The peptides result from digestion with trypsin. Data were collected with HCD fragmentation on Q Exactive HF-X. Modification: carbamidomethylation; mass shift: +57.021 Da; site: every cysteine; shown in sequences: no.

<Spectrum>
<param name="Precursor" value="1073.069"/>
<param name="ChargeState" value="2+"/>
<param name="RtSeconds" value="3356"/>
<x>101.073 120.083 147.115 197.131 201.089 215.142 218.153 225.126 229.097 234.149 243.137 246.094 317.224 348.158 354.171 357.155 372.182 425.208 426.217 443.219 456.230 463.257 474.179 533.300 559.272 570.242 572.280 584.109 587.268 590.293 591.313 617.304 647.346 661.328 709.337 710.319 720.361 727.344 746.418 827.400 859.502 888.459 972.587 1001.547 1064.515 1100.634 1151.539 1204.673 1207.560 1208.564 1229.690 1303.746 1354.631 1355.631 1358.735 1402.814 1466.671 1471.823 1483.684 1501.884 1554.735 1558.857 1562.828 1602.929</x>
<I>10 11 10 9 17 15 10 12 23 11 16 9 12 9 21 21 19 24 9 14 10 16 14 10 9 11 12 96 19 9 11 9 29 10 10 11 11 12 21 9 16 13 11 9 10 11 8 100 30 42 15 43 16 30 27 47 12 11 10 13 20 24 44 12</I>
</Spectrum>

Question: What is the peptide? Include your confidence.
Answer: MNNNLSIEEQLLVNSEVAK
Conf.: fairly confident, 90%

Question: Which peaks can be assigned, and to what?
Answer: 101.073 (immonium Q); 147.115 (y(1)); 218.153 (y(2)); 246.094 (b(2)); 317.224 (y(3)); 456.230 (int. NNNL); 474.179 (b(4)); 533.300 (y(5)); 559.272 (a(5)); 570.242 (b(5)-NH3); 587.268 (b(5)); 647.346 (y(6)); 746.418 (y(7)); 859.502 (y(8)); 972.587 (y(9)); 1229.690 (y(11)); 1358.735 (y(12)); 1471.823 (y(13)); 1558.857 (y(14))
Likely co-fragmented peptide: ELEAFAQFGSDLDEQTQSK (2+), giving 234.149 (y(2)); 243.137 (b(2)); 372.182 (b(3)); 443.219 (b(4)); 463.257 (y(4)); 590.293 (b(5)); 661.328 (b(6)); 720.361 (y(6)); 1207.560 (y(11)); 1354.631 (y(12))